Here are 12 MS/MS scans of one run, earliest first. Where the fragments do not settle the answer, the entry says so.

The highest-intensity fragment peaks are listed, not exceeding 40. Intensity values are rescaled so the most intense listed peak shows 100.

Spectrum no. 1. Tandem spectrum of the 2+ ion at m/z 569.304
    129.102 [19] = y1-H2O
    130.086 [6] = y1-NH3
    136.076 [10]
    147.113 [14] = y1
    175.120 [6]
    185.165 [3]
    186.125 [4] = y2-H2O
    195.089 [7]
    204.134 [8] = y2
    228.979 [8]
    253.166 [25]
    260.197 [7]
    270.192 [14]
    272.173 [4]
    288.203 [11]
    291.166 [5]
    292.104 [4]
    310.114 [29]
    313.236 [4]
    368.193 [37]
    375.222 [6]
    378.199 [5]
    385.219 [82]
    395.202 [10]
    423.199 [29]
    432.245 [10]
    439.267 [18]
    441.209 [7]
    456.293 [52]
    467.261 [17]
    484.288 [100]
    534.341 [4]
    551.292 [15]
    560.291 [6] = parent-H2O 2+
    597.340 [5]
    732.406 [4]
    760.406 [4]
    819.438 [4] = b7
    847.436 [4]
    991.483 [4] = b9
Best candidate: KNFPGFKDGK (doubtful, 30%)

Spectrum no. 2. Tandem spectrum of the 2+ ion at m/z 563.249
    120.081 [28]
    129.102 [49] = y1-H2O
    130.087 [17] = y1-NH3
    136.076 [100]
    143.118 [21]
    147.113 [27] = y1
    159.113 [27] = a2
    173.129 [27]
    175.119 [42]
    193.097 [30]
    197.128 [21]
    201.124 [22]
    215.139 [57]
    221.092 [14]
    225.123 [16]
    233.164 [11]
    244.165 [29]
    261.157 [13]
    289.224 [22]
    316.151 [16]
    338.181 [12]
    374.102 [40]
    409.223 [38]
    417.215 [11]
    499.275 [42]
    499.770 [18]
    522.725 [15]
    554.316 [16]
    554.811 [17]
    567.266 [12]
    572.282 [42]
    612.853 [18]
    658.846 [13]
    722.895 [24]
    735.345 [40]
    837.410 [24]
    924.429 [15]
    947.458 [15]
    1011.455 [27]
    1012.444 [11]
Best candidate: SVMSAC(+57.02)DDIK (tentative, 50%)

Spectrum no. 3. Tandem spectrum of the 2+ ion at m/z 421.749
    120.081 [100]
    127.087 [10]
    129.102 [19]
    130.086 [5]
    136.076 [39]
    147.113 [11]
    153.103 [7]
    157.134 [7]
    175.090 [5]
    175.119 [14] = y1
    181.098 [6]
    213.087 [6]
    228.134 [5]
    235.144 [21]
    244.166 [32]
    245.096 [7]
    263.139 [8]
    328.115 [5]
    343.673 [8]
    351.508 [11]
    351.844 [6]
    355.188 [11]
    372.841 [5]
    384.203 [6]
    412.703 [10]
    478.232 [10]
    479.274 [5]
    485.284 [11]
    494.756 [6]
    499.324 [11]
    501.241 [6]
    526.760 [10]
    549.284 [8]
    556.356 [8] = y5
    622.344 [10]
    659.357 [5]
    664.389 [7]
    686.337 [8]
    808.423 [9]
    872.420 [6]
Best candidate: (+42.01)-MIGKPVR (tentative, 40%); or GGIRVDPK selected as M+1 (doubtful, 5%)
Another sequence also explains some of the peaks.

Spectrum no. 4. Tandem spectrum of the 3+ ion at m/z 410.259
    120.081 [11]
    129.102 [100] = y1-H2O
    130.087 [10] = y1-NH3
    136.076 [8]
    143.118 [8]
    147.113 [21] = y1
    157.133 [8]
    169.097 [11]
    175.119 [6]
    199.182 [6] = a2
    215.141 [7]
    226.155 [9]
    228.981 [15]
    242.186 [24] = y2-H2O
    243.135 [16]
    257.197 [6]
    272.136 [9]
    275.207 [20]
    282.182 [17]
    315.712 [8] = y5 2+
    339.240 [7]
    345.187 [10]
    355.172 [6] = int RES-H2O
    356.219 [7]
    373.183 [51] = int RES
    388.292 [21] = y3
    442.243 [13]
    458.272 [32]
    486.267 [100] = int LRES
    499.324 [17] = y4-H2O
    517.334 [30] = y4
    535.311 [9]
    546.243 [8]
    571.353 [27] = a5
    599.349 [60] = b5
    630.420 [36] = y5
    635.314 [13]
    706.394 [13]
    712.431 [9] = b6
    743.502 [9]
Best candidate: LLRESLEKLK (fairly confident, 85%)
Modified residues: none
Share of listed intensity explained: 66%

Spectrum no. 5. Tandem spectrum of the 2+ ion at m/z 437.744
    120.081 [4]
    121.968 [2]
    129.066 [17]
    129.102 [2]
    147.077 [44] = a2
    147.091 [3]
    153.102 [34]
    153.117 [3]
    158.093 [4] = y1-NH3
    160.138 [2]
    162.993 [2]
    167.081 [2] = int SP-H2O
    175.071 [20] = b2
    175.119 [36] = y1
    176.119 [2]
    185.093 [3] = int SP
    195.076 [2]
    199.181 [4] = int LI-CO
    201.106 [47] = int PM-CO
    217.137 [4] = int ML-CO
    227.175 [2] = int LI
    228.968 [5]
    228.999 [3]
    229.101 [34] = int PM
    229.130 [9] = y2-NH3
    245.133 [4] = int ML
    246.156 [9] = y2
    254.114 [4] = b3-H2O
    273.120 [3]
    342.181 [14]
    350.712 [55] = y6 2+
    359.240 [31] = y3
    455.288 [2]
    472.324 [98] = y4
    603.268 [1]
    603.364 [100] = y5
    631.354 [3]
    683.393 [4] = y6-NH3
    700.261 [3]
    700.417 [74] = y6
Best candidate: SSPMLIAR (confident, 98%)
Modified residues: none
Share of listed intensity explained: 85%

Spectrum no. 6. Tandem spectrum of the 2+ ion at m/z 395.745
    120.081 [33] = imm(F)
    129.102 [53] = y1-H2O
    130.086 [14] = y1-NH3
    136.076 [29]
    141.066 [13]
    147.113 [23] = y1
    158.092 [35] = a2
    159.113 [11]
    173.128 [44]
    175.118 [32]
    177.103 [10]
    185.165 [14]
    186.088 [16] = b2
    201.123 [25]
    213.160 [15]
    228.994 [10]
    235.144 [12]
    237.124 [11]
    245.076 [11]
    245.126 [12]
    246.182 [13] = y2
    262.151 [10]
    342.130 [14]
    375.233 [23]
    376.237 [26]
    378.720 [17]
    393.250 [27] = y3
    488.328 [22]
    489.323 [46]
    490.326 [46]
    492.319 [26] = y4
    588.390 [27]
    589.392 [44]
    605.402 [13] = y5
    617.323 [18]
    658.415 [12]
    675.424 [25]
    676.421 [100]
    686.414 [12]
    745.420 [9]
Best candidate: NALVFVK (fairly confident, 85%)
Modified residues: none
Share of listed intensity explained: 26%

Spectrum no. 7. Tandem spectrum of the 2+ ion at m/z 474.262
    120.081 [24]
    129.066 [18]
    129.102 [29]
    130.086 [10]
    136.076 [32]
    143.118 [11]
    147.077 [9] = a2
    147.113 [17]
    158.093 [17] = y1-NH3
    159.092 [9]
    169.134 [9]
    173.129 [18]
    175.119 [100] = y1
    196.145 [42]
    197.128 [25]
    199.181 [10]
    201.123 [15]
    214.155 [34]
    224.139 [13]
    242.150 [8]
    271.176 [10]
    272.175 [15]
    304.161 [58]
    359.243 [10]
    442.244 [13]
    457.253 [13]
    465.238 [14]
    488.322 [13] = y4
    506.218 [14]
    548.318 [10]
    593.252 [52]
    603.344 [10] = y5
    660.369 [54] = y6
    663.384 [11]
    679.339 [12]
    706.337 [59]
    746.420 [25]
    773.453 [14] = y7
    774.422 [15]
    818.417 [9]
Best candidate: SSIGDIISR (fairly confident, 95%)
Modified residues: none
Share of listed intensity explained: 25%

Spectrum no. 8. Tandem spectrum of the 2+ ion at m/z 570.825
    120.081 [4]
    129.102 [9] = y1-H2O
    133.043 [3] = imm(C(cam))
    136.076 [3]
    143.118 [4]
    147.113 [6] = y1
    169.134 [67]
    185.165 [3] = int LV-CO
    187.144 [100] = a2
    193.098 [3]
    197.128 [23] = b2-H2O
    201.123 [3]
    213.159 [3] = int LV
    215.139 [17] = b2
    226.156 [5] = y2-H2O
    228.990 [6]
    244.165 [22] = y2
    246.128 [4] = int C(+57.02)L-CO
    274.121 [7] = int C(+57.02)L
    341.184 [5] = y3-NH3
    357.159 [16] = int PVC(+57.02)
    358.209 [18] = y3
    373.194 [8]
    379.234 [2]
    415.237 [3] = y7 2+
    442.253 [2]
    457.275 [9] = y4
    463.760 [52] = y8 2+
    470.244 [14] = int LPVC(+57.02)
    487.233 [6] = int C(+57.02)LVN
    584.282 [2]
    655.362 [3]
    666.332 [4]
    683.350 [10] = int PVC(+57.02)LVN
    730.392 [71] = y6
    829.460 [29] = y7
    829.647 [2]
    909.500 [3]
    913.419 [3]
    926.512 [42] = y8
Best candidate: TLPVC(+57.02)LVNPK (confident, 98%)
Modified residues: carbamidomethylation on C5
Share of listed intensity explained: 80%

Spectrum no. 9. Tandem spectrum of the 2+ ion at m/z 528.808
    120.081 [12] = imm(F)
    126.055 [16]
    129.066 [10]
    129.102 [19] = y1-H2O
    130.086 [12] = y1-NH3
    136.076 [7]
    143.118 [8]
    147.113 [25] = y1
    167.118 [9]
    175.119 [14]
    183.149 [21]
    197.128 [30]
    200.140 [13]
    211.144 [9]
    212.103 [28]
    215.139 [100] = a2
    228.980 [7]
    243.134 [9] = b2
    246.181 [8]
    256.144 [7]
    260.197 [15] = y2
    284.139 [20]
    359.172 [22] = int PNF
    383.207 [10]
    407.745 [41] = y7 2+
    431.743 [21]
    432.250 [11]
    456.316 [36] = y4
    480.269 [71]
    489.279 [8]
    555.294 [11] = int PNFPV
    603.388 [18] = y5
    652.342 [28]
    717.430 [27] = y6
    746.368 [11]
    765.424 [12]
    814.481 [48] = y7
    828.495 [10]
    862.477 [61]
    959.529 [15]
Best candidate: EIPNFPVLK (confident, 98%)
Modified residues: none
Share of listed intensity explained: 46%

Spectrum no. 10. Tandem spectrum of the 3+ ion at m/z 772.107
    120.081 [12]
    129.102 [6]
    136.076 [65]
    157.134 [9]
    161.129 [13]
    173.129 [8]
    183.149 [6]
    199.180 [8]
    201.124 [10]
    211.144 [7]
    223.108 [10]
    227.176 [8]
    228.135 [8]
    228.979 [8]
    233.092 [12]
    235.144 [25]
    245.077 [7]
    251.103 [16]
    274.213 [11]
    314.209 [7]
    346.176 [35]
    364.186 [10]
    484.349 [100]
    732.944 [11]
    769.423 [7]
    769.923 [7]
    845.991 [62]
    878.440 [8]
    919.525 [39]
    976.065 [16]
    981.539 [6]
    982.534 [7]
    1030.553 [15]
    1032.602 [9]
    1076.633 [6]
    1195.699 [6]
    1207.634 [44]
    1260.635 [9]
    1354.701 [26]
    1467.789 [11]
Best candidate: no reliable match

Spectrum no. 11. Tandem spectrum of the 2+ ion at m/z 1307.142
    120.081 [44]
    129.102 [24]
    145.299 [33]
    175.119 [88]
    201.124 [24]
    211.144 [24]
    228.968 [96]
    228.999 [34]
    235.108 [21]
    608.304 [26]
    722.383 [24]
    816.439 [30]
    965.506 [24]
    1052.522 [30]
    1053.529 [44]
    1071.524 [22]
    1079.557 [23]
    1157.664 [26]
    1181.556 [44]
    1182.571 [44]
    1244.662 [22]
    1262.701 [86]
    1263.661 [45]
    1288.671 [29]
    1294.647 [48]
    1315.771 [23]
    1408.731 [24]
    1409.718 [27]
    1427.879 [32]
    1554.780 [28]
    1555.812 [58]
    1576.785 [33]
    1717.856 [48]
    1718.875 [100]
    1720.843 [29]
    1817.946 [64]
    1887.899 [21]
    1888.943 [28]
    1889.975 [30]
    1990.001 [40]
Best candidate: not identified

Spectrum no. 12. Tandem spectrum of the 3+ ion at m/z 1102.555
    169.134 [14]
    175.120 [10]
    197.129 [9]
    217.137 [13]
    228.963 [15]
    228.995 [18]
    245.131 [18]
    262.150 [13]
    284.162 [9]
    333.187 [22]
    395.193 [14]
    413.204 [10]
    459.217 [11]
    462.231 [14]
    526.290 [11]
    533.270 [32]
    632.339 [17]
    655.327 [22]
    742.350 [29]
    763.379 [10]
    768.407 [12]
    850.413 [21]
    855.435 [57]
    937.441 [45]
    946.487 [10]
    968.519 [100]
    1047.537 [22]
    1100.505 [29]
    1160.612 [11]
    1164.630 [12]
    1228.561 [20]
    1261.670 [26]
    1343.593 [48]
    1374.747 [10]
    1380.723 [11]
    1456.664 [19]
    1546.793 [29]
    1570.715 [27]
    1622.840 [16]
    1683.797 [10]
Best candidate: no peptide assigned

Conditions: Cleaved with trypsin. The fragmentation method was HCD, and the measurements were made on Orbitrap Exploris 480.